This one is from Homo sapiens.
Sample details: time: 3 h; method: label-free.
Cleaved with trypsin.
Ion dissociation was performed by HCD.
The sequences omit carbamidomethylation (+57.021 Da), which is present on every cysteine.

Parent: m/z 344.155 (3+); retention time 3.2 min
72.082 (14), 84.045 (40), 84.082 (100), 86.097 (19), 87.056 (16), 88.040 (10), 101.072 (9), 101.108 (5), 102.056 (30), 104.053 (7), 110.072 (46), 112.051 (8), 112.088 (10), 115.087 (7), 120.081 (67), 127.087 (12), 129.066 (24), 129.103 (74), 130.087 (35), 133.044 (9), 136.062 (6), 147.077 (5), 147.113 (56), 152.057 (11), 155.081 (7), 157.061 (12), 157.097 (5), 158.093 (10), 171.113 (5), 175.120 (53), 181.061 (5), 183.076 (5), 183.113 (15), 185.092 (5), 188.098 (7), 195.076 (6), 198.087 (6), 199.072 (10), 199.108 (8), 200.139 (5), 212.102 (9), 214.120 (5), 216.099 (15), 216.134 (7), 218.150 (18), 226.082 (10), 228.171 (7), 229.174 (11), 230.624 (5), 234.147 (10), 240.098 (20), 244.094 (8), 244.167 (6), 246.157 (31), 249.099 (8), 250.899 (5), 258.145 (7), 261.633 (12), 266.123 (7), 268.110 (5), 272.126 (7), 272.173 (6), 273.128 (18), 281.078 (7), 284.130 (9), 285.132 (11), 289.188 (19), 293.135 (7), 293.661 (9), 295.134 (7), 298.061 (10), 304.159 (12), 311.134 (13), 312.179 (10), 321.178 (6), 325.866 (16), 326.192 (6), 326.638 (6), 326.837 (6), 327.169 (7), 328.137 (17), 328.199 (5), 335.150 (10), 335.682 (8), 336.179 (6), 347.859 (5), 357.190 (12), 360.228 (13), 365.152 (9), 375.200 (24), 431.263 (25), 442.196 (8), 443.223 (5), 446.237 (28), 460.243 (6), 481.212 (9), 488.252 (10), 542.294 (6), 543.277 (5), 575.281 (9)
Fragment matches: imm(Q-NH3) = 84.045 | imm(K-NH3) = 84.082 | imm(Q) = 101.072 | imm(K) = 101.108 | imm(H) = 110.072 | imm(F) = 120.081 | y_1-H2O = 129.103 | y_1-NH3 = 130.087 | imm(C(cam)) = 133.044 | y_1 = 147.113 | y_2-H2O = 216.134 | y_2 = 234.147 | b_2 = 285.132 | y_7+++ = 295.134 | y_3 = 321.178 | y_6-NH3++ = 365.152 | y_7++ = 442.196 | y_4 = 481.212
Proposed peptides:
* FHQHCSSK (prob. 99%)
Formula: C43H63N15O13S
Intensity explained: 36%
From protein: Serine/threonine-protein kinase A-Raf (ARAF, P10398)
Taxon: Homo sapiens
Neutral mass: 1029.443 Da
Order not fixed by the main ion series: Q3-H4